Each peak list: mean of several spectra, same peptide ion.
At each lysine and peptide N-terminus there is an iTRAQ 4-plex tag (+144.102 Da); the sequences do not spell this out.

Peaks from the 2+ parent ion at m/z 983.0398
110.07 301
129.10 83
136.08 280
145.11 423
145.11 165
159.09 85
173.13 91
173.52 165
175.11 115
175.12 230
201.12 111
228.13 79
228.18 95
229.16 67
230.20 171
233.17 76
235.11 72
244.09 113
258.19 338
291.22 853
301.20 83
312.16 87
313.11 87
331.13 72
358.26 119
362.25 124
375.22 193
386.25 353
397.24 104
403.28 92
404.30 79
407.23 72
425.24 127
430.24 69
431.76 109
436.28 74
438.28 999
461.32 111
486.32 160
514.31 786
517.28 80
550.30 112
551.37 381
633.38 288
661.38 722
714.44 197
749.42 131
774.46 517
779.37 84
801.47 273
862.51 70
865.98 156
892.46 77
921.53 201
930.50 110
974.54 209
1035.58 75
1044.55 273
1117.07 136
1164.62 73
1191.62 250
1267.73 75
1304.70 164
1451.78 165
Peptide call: LQQFLFNESYIFK
Confidence in the match: confident, 99%
Lower-ranked matches: -
Modifications: only the fixed ones
Molecular formula: C90[13C]6H141N19[15N]2O23
Calculated mass: 1964.0651 Da
Backbone bonds with an ion: 12 of 12
Residues the ladder does not order: none
Labelled peaks:
291.22,y1 +K
438.28,y2 +F
551.37,y3 +I
714.44,y4 +Y
801.47,y5 +S
930.50,y6 +E
1044.55,y7 +N
1191.62,y8 +F
1304.70,y9 +L
1451.78,y10 +F
258.19,b1 +L
386.25,b2 +Q
514.31,b3 +Q
661.38,b4 +F
774.46,b5 +L
921.53,b6 +F
1035.58,b7 +N
1164.62,b8 +E
230.20,a1
358.26,a2
486.32,a3
633.38,a4
974.54,prec-NH3 2+
244.09,int NE
313.11,int NES-H2O
331.13,int NES
517.28,int QQFL
136.08,immonium Y
145.11,cleaved tag

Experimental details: Source species: Plasmodium falciparum. Note that fragmentation was by HCD.